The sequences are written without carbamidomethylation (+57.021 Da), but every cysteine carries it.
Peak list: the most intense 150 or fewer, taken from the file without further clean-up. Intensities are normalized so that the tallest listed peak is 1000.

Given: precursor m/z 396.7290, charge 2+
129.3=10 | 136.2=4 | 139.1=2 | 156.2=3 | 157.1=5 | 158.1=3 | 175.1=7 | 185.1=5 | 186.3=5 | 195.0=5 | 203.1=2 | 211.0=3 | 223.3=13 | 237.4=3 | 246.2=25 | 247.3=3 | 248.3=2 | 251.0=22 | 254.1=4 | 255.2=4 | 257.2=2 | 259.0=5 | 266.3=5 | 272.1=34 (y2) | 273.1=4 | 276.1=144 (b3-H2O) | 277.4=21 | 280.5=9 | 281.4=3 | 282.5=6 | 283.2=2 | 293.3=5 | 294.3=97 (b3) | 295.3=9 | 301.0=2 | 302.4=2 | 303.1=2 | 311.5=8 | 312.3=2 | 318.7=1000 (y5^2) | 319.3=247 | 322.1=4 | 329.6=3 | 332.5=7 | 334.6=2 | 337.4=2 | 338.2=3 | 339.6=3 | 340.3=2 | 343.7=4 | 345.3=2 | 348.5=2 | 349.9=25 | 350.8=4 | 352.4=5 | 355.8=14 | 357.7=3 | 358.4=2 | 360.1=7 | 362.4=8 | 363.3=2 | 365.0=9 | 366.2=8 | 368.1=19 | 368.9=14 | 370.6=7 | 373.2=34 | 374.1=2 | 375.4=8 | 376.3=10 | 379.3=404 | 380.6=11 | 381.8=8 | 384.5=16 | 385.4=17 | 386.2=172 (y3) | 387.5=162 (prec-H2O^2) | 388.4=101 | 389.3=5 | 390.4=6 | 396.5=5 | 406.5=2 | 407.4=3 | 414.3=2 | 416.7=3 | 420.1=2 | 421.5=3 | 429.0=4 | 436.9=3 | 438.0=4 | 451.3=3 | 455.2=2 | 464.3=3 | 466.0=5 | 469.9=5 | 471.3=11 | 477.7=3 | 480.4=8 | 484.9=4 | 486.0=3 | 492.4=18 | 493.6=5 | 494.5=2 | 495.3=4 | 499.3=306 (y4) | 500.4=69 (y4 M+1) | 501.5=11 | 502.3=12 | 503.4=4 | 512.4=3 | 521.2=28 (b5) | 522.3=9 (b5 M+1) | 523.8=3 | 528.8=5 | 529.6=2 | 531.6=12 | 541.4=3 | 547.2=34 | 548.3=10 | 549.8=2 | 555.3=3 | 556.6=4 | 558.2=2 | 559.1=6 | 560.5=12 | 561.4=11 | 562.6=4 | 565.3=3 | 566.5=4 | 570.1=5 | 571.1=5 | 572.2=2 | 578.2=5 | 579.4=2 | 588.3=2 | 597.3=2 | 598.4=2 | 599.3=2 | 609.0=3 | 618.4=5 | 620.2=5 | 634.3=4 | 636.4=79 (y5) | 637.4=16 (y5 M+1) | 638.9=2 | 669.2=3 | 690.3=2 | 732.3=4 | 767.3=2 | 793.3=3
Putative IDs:
1. GVHINPR: 99%
Elemental formula: C34H57N13O9; Monoisotopic mass: 791.4402 Da; Cleavages seen: 4 of 6; Species: Trypanosoma brucei; Order not fixed by the main ion series: G1-V2, P6-R7

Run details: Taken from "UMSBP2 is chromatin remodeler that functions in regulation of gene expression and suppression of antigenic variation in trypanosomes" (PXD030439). Organism of origin: Trypanosoma brucei. Sample details: material: cell lysate; treatment: affinity pull-down with TbUMSBP2 bait; extract: high-salt eluate, SDS-PAGE gel band, tryptic digest. Proteins were proteolysed with trypsin. Fragmentation by CID; spectra measured on LTQ Orbitrap. The fragment scans are low resolution (about ±0.5 m/z).